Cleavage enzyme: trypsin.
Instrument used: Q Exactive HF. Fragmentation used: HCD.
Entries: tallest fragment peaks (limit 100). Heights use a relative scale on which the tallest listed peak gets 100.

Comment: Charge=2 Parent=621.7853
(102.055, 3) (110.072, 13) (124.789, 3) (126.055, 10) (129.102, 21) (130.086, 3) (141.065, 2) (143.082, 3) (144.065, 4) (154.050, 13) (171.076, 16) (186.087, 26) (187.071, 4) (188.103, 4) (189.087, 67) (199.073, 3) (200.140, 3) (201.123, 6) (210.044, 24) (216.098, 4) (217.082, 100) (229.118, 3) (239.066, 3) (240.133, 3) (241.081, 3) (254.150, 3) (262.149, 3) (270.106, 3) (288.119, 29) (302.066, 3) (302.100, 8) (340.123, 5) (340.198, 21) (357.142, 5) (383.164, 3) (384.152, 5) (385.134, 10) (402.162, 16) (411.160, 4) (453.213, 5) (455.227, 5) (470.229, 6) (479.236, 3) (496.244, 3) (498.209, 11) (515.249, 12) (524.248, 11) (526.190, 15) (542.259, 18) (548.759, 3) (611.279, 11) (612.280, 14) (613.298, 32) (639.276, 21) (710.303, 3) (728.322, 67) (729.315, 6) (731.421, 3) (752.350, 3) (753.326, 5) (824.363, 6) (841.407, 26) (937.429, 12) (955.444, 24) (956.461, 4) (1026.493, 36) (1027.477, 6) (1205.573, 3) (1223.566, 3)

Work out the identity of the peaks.
y3 (340.198), y4 (455.227), y5 (542.259), y6 (613.298), y7 (728.322), y8 (841.407), y9 (955.444), y10 (1026.493), b2 (217.082), b3 (288.119), b4 (402.162), b5 (515.249), y5-H2O (524.248), y7-H2O (710.303), y9-H2O (937.429), b2-H2O (199.073), b3-H2O (270.106), b4-H2O (384.152), b4-NH3 (385.134), a2 (189.087), int. AN (186.087), int. DA (187.071), int. LD-CO (201.123), int. LD (229.118), int. SDH (340.123), int. ASDH (411.160), int. SDHL (453.213), imm(E) (102.055), imm(H) (110.072)

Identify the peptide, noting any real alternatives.
SEANLDASDHLA
Est. probability: 0.99
Next best: -

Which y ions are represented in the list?
y3, y4, y5, y6, y7, y8, y9 and y10.

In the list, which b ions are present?
b2, b3, b4 and b5.

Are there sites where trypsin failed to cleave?
Zero.

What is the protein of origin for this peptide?
Nudix hydrolase 3 (NUDT3, Q8L831), residues 362 to 373 (shared; other genes: 2).